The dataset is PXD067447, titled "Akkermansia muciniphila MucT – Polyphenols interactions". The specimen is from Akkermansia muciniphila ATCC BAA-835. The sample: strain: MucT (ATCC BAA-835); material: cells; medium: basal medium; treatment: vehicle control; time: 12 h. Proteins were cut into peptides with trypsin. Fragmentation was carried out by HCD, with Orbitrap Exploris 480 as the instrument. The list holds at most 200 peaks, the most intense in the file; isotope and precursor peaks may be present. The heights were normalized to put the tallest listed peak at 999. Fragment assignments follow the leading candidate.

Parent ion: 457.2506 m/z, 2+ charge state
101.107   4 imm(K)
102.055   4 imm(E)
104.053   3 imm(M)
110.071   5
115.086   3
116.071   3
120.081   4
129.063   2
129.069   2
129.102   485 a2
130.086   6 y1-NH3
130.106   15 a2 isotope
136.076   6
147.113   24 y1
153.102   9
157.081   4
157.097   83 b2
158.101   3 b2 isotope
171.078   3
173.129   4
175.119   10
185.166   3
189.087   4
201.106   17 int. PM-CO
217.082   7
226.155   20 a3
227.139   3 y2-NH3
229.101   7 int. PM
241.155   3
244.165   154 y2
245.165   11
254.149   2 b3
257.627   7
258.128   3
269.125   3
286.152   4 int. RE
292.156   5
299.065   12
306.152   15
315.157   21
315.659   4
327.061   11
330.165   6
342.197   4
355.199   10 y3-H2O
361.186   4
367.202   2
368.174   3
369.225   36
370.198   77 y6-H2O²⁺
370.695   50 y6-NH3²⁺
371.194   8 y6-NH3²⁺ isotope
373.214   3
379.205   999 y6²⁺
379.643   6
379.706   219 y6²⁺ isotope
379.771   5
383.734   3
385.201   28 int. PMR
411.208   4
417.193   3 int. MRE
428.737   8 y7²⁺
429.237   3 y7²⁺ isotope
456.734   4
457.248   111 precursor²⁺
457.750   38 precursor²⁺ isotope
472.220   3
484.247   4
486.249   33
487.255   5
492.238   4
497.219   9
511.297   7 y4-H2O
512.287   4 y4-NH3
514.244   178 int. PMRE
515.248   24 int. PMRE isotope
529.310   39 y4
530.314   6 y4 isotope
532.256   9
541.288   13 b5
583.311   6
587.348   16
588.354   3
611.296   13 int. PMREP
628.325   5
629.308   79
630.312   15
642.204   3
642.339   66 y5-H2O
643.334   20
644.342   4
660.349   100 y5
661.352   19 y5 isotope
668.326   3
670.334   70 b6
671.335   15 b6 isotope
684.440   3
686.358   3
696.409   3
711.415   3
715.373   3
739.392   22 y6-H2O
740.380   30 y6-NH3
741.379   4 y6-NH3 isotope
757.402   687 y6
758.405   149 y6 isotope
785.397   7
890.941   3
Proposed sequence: GVPMREPK
How sure: 0.99
Mods: none
Chemical formula: C39H68N12O11S
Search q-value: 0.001
From protein: Large ribosomal subunit protein uL5 (rplE, B2UQM3)
Residues: 176-183
Observed mass: 912.487 Da
Residues the ladder does not order: none